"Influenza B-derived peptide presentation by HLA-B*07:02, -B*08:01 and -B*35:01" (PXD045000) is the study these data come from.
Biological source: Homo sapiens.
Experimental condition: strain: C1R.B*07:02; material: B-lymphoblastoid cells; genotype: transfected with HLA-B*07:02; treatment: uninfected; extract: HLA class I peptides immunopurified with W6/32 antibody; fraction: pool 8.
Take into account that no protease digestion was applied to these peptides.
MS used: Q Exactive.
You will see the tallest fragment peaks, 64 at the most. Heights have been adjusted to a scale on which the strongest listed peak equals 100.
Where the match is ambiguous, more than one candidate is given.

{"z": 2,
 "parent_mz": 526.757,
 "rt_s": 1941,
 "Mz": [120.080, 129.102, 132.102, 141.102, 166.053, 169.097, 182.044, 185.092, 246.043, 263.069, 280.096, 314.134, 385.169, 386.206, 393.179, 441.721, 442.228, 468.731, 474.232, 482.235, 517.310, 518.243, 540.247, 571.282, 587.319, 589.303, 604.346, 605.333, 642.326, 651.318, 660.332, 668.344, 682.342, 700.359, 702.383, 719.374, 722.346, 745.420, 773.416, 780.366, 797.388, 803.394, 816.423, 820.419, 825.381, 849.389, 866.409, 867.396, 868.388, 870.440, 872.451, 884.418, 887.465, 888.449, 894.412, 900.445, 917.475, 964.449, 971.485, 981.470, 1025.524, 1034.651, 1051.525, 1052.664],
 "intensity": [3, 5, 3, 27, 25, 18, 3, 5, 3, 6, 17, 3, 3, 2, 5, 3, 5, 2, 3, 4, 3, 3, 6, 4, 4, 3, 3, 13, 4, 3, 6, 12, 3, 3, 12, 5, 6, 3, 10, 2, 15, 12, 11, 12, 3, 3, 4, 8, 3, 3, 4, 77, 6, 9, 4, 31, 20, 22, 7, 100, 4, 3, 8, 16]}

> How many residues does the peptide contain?
Residue count: 9.

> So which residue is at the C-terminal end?
Methionine (M).

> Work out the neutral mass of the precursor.
In daltons, 1051.499, from (m/z − 1.00728) × 2.

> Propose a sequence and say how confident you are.
  APSEKFLNM(+15.99)	0.99

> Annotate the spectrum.
120.08 (imm(F)); 141.10 (a2); 166.05 (y1); 169.10 (b2); 185.09 (int PS); 263.07 (y2-NH3); 280.10 (y2); 314.13 (int PSE); 385.17 (b4); 393.18 (y3); 442.23 (int PSEK); 482.24 (y8-H2O^2); 518.24 (precursor-NH3^2); 540.25 (y4); 604.35 (y5-CH4SO); 642.33 (b6-H2O); 651.32 (y5-NH3); 660.33 (b6); 668.34 (y5); 702.38 (int PSEKFL); 745.42 (a7); 773.42 (b7); 780.37 (y6-NH3); 797.39 (y6); 820.42 (y7-CH4SO); 866.41 (y7-H2O); 867.40 (y7-NH3); 870.44 (b8-NH3); 884.42 (y7); 887.47 (b8); 917.48 (y8-CH4SO); 964.45 (y8-NH3); 981.47 (y8)

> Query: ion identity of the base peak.
m/z 981.470: y8, the last 8 residues (PSEKFLNM), charge 1+.

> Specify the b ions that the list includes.
b2, b4, b6, b7 and b8.